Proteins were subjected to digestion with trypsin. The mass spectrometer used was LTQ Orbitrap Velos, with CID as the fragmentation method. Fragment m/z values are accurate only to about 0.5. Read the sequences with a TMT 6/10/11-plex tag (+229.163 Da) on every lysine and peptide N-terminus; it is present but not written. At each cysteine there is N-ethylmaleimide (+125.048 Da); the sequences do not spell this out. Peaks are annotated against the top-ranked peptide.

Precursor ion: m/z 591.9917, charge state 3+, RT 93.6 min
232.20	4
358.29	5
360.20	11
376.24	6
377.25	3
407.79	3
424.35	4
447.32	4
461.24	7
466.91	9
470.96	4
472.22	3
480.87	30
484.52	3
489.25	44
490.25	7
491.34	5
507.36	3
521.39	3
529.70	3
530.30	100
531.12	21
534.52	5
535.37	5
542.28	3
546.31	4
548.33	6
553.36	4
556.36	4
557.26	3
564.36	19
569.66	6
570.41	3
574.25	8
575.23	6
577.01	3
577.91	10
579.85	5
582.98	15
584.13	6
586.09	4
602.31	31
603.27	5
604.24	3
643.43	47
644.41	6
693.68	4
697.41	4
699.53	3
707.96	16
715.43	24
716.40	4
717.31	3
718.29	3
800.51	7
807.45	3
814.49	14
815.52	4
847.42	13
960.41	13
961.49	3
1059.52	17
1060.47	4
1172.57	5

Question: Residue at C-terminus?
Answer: R, arginine.

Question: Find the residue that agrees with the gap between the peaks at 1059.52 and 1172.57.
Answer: Peak-to-peak difference 113.05; matches leucine or isoleucine (L/I), residue mass 113.08.

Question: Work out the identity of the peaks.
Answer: {"232.20": "y2", "360.20": "y3", "489.25": "y4", "602.31": "y5", "715.43": "y6", "358.29": "y6++", "814.49": "y7", "407.79": "y7++", "847.42": "b5", "960.41": "b6", "480.87": "b6++", "1059.52": "b7", "530.30": "b7++", "1172.57": "b8", "643.43": "b9++", "800.51": "b12++", "697.41": "y6-H2O", "577.91": "b8-H2O++", "490.25": "y4 13C", "603.27": "y5 13C", "716.40": "y6 13C", "815.52": "y7 13C", "961.49": "b6 13C", "1060.47": "b7 13C"}

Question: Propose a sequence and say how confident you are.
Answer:
* MGWQDIVLLEQGR (0.99)

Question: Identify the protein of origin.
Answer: Pyruvate dehydrogenase phosphatase regulatory subunit, mitochondrial (Pdpr, Q7TSQ8), residues 63 to 75.

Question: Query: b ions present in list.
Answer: b5, b6, b7, b8, b9 and b12.

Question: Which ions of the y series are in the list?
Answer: y2, y3, y4, y5, y6 and y7.

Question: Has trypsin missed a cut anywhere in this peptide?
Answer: It has none.